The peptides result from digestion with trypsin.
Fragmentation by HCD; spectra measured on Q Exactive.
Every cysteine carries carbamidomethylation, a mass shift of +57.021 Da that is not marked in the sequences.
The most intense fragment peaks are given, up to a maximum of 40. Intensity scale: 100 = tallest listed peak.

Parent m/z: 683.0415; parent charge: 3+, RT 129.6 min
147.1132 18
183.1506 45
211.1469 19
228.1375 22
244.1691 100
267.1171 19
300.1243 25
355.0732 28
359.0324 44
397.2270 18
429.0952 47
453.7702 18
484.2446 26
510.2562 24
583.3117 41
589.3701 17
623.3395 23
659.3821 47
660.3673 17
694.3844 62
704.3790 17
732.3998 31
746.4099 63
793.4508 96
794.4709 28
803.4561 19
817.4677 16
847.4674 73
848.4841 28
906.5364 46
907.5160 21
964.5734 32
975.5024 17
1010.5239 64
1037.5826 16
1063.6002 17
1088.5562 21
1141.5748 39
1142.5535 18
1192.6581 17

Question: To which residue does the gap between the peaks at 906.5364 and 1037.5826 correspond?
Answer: The observed gap, 131.0462, agrees with the residue mass of methionine (M), 131.0405.

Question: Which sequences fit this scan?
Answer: {"PLPSDIAVIMYTSGSTGLPK": 0.99}

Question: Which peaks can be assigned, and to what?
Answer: 244.1691: y2, 793.4508: b8, 847.4674: y9, 1010.5239: y10, 746.4099: y8, 694.3844: b7, 659.3821: y7, 906.5364: b9, 183.1506: a2, 583.3117: internal-PSDIAV, 1141.5748: y11, 484.2446: internal-PSDIA, 300.1243: internal-PSD, 510.2562: b5, 623.3395: b6, 211.1469: b2, 147.1132: y1, 704.3790: y14-NH3++, 975.5024: y19++, 1037.5826: b10

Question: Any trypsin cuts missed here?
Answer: Zero missed sites.

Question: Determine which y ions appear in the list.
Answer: y1, y2, y7, y8, y9, y10, y11 and y19.

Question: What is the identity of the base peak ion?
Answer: Peak m/z 244.1691 -> y2: the last 2 residues (PK), charge 1+.

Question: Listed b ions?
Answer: b2, b5, b6, b7, b8, b9 and b10.